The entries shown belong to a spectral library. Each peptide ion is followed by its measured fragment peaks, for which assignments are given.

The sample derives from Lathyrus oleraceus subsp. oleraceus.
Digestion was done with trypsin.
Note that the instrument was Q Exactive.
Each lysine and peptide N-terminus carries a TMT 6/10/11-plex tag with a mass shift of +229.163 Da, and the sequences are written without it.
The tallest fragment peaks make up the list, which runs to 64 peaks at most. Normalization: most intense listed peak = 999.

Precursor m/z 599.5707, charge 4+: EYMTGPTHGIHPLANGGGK
```
[110.072, 352] "H immonium"
[120.081, 55]
[173.150, 69]
[175.119, 155]
[176.160, 36]
[183.149, 75]
[188.160, 38]
[230.170, 596] "cleaved tag"
[235.119, 38]
[248.181, 98]
[253.249, 999]
[255.254, 799]
[257.260, 584]
[259.268, 444]
[271.143, 38]
[272.161, 80]
[273.212, 57]
[275.191, 45]
[301.208, 49]
[301.244, 40]
[308.172, 55] "HGI internal"
[317.202, 39]
[343.254, 64]
[350.759, 40]
[359.213, 90] "b1"
[376.277, 152] "y1"
[404.234, 40]
[414.291, 53]
[430.285, 37]
[433.297, 68] "y2"
[464.323, 82]
[471.313, 63]
[490.318, 81] "y3"
[519.812, 37]
[522.277, 120] "b2"
[523.356, 40]
[532.293, 91]
[547.340, 82] "y4"
[551.352, 87]
[558.346, 47]
[559.780, 67]
[567.853, 72]
[568.309, 41]
[571.377, 63]
[573.776, 96] "b8^2+"
[577.309, 38]
[587.429, 56]
[588.793, 44]
[620.473, 39]
[645.335, 52]
[653.322, 62] "b3"
[658.827, 60] "b10^2+"
[661.384, 60] "y5"
[686.384, 37]
[732.418, 71] "y6"
[811.385, 81] "b5"
[840.483, 50]
[991.474, 64] "b7-18"
[1043.467, 89]
[1107.127, 54]
[1111.079, 53]
[1196.577, 344]
[1203.567, 451] "b9"
[1906.528, 73]
```
Estimated confidence: confident, 99%